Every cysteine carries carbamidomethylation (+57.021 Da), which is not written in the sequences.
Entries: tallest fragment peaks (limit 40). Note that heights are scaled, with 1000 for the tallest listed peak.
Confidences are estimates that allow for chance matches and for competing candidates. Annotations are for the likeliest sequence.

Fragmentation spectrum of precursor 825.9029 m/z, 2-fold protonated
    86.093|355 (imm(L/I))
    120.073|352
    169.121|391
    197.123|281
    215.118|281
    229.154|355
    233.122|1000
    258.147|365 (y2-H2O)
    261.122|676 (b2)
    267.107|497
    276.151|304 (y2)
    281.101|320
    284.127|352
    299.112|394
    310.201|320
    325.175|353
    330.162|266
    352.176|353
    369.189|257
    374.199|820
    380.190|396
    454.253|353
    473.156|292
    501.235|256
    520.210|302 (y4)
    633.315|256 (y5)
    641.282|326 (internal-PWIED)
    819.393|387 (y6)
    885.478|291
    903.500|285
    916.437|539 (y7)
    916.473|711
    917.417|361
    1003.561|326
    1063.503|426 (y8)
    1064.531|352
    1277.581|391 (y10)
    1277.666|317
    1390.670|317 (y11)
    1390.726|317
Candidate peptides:
#1 M(+15.99)LIDVFPWIEDEK [very strong]
Mods: oxidation on M1 | Protein match: Chemotaxis protein CheV1 (cheV1, O24864) | Species: Helicobacter pylori | Measured neutral mass: 1649.791 Da

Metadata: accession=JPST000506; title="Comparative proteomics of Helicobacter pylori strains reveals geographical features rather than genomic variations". Experimental condition: organism: Helicobacter pylori. The digestion used trypsin.